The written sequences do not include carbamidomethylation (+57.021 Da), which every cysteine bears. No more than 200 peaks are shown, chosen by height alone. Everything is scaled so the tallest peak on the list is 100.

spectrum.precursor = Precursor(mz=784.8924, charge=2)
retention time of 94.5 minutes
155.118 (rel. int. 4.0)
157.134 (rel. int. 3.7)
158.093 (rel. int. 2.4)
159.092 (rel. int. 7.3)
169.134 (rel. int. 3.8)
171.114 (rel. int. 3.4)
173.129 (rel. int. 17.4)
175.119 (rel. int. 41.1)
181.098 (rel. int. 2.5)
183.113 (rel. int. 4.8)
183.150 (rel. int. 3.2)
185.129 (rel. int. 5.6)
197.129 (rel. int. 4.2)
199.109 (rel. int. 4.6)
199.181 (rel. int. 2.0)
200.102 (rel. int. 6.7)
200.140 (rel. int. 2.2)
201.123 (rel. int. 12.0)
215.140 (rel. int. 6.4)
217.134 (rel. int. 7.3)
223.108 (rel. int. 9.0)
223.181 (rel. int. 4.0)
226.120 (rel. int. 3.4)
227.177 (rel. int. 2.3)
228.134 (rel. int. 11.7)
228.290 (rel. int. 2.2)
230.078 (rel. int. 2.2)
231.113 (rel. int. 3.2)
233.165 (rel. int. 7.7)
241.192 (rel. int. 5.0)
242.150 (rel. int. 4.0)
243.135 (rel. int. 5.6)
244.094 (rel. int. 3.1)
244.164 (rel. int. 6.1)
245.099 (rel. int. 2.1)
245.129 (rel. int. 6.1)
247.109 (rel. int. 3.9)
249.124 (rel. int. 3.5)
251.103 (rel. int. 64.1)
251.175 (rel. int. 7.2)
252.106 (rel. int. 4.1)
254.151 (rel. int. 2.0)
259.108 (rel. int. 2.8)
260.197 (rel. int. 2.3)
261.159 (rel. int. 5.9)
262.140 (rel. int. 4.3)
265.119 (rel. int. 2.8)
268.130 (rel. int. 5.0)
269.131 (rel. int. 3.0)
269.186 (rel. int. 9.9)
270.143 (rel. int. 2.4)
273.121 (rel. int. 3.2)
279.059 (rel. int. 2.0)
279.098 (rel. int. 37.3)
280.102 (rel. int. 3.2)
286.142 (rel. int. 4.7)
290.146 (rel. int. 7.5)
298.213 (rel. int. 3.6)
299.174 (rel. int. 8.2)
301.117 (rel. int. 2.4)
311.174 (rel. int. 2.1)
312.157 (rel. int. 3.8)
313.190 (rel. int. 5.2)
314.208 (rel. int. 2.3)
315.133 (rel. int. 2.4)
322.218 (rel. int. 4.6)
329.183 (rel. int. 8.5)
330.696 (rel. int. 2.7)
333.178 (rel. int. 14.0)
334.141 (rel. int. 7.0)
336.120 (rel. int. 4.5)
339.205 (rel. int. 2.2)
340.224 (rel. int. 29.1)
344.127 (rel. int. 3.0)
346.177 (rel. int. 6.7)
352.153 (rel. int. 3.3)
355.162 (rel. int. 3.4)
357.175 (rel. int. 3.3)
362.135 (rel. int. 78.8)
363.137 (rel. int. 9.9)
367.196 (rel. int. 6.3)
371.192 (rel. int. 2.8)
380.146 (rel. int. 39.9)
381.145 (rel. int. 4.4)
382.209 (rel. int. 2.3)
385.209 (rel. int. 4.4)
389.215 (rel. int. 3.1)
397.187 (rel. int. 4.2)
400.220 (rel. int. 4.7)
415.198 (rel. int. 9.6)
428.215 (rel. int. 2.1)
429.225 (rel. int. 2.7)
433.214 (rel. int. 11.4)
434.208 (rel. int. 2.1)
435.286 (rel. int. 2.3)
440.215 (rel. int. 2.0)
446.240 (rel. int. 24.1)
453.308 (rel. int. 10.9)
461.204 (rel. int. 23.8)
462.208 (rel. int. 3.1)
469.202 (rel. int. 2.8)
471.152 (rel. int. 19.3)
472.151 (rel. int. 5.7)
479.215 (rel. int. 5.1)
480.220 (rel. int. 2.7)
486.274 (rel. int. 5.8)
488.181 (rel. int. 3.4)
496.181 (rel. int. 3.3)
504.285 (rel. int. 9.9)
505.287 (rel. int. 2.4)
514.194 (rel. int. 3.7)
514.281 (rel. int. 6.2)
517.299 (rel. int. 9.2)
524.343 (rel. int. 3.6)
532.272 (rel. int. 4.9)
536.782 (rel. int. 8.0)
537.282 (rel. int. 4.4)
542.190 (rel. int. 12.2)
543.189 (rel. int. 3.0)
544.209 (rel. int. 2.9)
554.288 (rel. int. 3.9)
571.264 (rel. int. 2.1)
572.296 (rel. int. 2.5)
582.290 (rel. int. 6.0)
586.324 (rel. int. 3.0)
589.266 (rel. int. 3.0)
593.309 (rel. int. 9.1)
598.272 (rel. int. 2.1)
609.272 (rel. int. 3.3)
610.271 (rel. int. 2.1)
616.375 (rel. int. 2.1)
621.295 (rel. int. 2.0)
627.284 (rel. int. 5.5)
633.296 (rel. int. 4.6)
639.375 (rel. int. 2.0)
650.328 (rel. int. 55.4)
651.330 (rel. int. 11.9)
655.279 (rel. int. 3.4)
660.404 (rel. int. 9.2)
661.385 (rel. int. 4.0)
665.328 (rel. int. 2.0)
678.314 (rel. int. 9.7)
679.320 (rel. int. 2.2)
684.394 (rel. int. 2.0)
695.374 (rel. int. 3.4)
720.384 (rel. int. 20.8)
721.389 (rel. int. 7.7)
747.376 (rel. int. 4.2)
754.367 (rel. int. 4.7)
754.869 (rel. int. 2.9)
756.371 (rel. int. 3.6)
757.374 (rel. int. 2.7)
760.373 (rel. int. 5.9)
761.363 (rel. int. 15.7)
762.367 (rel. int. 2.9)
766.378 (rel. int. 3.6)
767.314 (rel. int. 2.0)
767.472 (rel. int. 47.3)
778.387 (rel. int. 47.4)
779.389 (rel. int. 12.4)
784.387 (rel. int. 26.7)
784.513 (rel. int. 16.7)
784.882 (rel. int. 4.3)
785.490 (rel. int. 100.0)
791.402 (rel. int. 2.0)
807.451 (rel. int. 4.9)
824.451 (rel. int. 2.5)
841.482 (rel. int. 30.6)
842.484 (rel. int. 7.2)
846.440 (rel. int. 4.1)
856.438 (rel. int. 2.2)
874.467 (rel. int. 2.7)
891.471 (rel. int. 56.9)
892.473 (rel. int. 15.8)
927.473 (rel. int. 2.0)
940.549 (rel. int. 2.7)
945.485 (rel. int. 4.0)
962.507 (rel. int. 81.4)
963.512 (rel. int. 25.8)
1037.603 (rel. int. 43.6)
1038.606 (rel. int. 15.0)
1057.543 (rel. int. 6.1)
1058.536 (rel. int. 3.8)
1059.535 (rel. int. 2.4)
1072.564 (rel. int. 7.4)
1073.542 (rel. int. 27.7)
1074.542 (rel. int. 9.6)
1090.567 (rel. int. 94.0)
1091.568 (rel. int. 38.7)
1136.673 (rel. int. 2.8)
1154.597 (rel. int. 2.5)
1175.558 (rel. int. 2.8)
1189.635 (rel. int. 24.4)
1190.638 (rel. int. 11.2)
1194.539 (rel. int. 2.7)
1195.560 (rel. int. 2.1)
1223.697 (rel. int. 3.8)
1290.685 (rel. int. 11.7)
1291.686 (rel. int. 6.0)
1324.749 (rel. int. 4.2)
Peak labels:
175.119 y1
290.146 y2
389.215 y3
446.240 y4
593.309 y5
650.328 y6
778.387 y7
891.471 y8
962.507 y9
1090.567 y10
1189.635 y11
1290.685 y12
279.098 b2
380.146 b3
479.215 b4
678.314 b6
791.402 b7
158.093 y1-NH3
273.121 y2-NH3
633.296 y6-NH3
760.373 y7-H2O
761.363 y7-NH3
945.485 y9-NH3
1072.564 y10-H2O
1073.542 y10-NH3
536.782 y10-H2O++
362.135 b3-H2O
461.204 b4-H2O
589.266 b5-H2O
251.103 a2
352.153 a3
157.134 int. AL-CO
173.129 int. TV-CO
183.113 int. TV-H2O
185.129 int. AL
200.102 int. QA
200.140 int. VQ-CO
201.123 int. TV
228.134 int. VQ
242.150 int. LQ
247.109 int. YT-H2O
265.119 int. YT
299.174 int. VQA
311.174 int. TVQ-H2O
313.190 int. QAL
329.183 int. TVQ
400.220 int. TVQA
252.106 a2 M+1
280.102 b2 M+1
363.137 b3-H2O M+1
462.208 b4-H2O M+1
480.220 b4 M+1
537.282 y10-H2O++ M+1
651.330 y6 M+1
679.320 b6 M+1
762.367 y7-NH3 M+1
779.389 y7 M+1
892.473 y8 M+1
963.512 y9 M+1
1074.542 y10-NH3 M+1
1091.568 y10 M+1
1190.638 y11 M+1
1291.686 y12 M+1
Assignment: DYTVQALQGFGVDR [0.99]
Modifications: none; Matched intensity: 55%; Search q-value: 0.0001; From protein: Choline/carnitine acyltransferase domain-containing protein (A0A8R2ASD8); Position in protein: 590-603; Organism: Bombyx mori; Neutral mass: 1567.770 Da; Order taken from the database: D1-Y2

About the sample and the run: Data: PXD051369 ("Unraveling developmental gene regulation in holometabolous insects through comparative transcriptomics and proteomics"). Taxon: Bombyx mori. Experimental condition: material: whole animal; time: egg, freshly laid (white); stage: egg. The peptides result from digestion with trypsin. Run on Orbitrap Exploris 480, fragmented with HCD.